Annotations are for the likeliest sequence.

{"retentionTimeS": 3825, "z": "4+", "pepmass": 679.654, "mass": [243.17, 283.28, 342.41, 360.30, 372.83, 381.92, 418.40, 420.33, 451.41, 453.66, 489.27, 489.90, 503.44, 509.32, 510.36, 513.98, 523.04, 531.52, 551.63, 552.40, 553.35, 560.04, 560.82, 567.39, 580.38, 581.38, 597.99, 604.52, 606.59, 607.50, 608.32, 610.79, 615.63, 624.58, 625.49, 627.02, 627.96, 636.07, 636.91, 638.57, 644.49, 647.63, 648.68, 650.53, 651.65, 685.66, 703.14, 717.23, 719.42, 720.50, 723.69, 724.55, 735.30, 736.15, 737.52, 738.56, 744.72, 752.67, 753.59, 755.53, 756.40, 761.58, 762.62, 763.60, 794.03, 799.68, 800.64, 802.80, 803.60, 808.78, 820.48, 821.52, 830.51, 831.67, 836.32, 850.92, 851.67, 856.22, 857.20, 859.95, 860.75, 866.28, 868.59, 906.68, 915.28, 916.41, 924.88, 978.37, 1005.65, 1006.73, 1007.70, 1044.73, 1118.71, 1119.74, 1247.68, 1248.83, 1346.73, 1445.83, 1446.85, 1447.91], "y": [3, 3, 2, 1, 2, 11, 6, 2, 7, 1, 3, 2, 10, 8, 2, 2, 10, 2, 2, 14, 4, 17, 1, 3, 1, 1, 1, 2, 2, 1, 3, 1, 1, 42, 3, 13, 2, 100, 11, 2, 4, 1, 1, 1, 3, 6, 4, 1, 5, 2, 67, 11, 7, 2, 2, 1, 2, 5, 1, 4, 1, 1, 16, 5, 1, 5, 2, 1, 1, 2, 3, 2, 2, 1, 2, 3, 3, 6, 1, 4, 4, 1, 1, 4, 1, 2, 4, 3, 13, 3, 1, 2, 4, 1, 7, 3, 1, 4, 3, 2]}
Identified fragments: 636.07 (y9++), 723.69 (b10++), 624.58 (b8++), 560.04 (b7++), 762.62 (y4), 552.40 (y2), 627.02 (y9-H2O++), 1005.65 (b6), 381.92 (y4++), 503.44 (a2), 523.04 (y7++), 451.41 (y1), 1247.68 (b8), 856.22 (y13++), 685.66 (y10++), 418.40 (b1), 799.68 (y12++), 553.35 (y2 M+1), 644.49 (b3), 1445.83 (b10), 1118.71 (b7), 906.68 (b5), 1006.73 (b6 M+1), 1446.85 (b10 M+1), 1248.83 (b8 M+1), 1044.73 (y7), 1119.74 (b7 M+1)
Candidates: {"[+304.2054]-ILIM[+15.9949]DVIEVVPEPGQPLTK[+304.2054]": "90%"}
Chemical formula: C110[13C]14H211N27[15N]2O35S | Theoretical neutral mass: 2714.5753 Da | Bonds covered: 12 of 18 | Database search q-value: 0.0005 | Measured neutral mass: 2714.587 Da | Order taken from the database: M4-D5, P11-E12, P13-Q15, P16-L17

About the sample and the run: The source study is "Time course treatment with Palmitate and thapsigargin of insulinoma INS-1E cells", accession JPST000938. The specimen is from Rattus rattus. Sample details: material: INS-1E insulinoma cells; strain: INS-1E. Enzyme used for proteolysis: trypsin. Acquired on LTQ Orbitrap Velos with CID. The fragment scans are low resolution (about ±0.5 m/z).